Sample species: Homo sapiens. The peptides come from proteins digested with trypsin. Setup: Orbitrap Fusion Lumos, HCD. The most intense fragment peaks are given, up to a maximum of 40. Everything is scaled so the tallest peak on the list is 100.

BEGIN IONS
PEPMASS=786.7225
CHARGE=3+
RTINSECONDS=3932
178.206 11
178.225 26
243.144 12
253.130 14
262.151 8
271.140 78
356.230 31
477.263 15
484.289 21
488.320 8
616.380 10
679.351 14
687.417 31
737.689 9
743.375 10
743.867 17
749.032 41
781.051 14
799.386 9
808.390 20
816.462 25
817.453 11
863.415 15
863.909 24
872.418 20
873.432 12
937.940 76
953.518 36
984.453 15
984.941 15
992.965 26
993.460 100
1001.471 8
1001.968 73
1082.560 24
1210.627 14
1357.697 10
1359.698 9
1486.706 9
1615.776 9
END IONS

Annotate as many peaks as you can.
262.151: y2+
356.230: b2+
477.263: y8++
484.289: b3+
488.320: y4+
616.380: y5+
679.351: y11++
687.417: y6+
743.867: y12++
749.032: y17+++
781.051: precursor-NH3+++
799.386: y13-H2O++
808.390: y13++
816.462: y7+
863.415: y14-H2O++
863.909: y14-NH3++
937.940: y15++
953.518: y8+
984.453: b7-NH3+
992.965: y16-H2O++
993.460: y16-NH3++
1001.471: b7+
1001.968: y16++
1082.560: y9+
1210.627: y10+
1357.697: y11+
1615.776: y13+

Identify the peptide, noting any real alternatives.
#1 LK[+114.0429]QMQEEFQEHEAQLLSR - very strong, 99%